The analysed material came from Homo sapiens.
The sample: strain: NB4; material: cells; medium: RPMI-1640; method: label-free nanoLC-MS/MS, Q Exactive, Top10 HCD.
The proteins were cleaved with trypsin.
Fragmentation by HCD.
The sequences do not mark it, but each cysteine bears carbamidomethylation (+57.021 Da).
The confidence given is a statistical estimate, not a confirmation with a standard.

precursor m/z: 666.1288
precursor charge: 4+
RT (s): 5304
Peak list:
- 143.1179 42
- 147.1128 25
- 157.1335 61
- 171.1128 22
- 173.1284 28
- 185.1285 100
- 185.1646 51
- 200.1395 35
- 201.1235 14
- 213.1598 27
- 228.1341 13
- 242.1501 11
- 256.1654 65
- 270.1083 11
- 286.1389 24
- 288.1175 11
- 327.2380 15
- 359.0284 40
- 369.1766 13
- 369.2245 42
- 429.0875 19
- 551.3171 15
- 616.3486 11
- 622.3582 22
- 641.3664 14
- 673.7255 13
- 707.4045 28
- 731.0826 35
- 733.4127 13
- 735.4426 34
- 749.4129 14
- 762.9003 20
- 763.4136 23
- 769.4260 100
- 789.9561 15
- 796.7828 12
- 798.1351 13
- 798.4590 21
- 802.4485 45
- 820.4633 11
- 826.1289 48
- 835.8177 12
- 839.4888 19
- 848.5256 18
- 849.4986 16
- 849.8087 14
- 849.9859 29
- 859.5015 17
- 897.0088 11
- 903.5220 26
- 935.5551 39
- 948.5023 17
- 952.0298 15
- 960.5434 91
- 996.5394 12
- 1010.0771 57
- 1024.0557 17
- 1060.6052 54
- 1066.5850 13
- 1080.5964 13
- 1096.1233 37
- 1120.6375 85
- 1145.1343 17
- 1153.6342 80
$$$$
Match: LAAVDATVNQVLASRYGIRGFPTIK at M+1
Estimated confidence: 90%
Elemental formula: C120H198N34O34
Protein match: Protein disulfide-isomerase A6 (PDIA6, Q15084)
Taxon: Homo sapiens
Residues the ladder does not order: A13-I24
Ions assigned:
int AV-CO 143.1179
y1 147.1128
a2 157.1335
int AV 171.1128
int TV-CO 173.1284
b2 185.1285
int VL-CO 185.1646
int QV-CO 200.1395
int TV 201.1235
int VL 213.1598
int QV 228.1341
int AAV 242.1501
b3 256.1654
int DAT-H2O 270.1083
int AVD 286.1389
int DAT 288.1175
y18^3 673.7255
y19^3 707.4045
y20^3 731.0826
y13^2 733.4127
y21^3 769.4260
y14^2 789.9561
y22^3 802.4485
y23^3 826.1289
y15^2 839.4888
y24^3 849.8087
y16^2 903.5220
y17-NH3^2 952.0298
y17^2 960.5434
y18^2 1010.0771
y19^2 1060.6052
y20^2 1096.1233
y21^2 1153.6342